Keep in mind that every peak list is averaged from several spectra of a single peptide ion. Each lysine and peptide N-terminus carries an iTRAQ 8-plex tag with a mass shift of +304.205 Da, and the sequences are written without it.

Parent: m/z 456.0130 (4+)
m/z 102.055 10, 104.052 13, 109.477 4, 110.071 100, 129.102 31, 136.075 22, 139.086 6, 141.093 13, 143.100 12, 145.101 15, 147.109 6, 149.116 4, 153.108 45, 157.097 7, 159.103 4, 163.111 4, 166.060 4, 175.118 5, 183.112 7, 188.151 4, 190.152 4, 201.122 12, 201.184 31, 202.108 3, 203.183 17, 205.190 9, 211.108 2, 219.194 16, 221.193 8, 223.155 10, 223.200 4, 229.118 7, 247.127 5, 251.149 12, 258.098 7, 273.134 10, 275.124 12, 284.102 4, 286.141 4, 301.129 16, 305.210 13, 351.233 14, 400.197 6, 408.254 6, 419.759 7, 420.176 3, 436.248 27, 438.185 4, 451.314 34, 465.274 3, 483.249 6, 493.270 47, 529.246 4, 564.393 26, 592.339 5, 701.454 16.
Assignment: MGVEVYHHLK (99%)
Formula: C69[13C]14H133N21[15N]2O20S
Monoisotopic mass: 1820.0228 Da
Matched intensity: 66%
Backbone bonds with an ion: 7 of 9
Order not fixed by the main ion series: E4-Y6
Assignments: 102.055 [E immonium]; 104.052 [M immonium]; 110.071 [H immonium]; 129.102 [int. GV-CO]; 136.075 [Y immonium]; 157.097 [int. GV]; 201.122 [int. VE-CO]; 211.108 [int. VE-H2O]; 223.155 [int. HL-CO]; 229.118 [int. VE]; 247.127 [int. HH-CO]; 251.149 [int. HL]; 273.134 [int. YH-CO]; 275.124 [int. HH]; 286.141 [int. GVE]; 301.129 [int. YH]; 305.210 [cleaved tag]; 351.233 [y3++]; 400.197 [int. VYH]; 408.254 [a1+]; 419.759 [y4++]; 436.248 [b1+]; 438.185 [int. YHH]; 451.314 [y1+]; 465.274 [a2+]; 493.270 [b2+]; 564.393 [y2+]; 592.339 [b3+]; 701.454 [y3+]

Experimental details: The sample originates from Arabidopsis thaliana. Fragmentation mode: HCD.